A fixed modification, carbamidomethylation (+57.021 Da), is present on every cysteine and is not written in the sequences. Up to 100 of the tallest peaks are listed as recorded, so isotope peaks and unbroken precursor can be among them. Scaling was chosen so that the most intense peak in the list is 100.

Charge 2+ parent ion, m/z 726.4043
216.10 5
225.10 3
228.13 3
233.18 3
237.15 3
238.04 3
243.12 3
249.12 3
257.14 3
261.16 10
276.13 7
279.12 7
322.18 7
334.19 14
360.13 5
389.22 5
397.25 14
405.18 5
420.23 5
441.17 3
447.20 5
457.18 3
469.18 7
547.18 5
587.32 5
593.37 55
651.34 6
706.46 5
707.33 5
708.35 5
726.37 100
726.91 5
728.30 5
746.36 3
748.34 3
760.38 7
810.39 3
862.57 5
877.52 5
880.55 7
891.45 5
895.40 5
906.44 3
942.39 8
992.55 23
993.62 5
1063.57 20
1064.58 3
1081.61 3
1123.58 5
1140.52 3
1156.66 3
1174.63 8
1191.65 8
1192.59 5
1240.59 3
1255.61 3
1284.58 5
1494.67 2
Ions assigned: y3 = 397.25 | y5 = 593.37 | y6 = 706.46 | y8 = 877.52 | y9 = 992.55 | y10 = 1063.57 | y11 = 1191.65 | b2 = 261.16 | b3 = 389.22 | b11 = 1192.59 | y11-NH3 = 1174.63 | y11-H2O++ = 587.32 | internal FQ = 276.13 | y10 M+1 = 1064.58
ID: LFQADNGLPVHIK, 95%; or LFQADNGIPVHLK, 5%
Calculated monoisotopic mass: 1450.7932 Da
Share of listed intensity explained: 36%
Bonds covered: 8 of 12
Order not fixed by the main ion series: L1-F2, N6-G7, P9-V10, I12-K13

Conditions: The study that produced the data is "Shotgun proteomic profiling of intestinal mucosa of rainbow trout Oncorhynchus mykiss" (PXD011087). organism=Oncorhynchus mykiss. The sample: material: posterior intestinal mucosa; treatment: Yersinia ruckeri biotype 2 (A7959-11) bath exposure; time: 3 days post exposure; extract: FASP tryptic digest. Proteins were proteolysed with trypsin. Instrument of acquisition: TripleTOF 5600.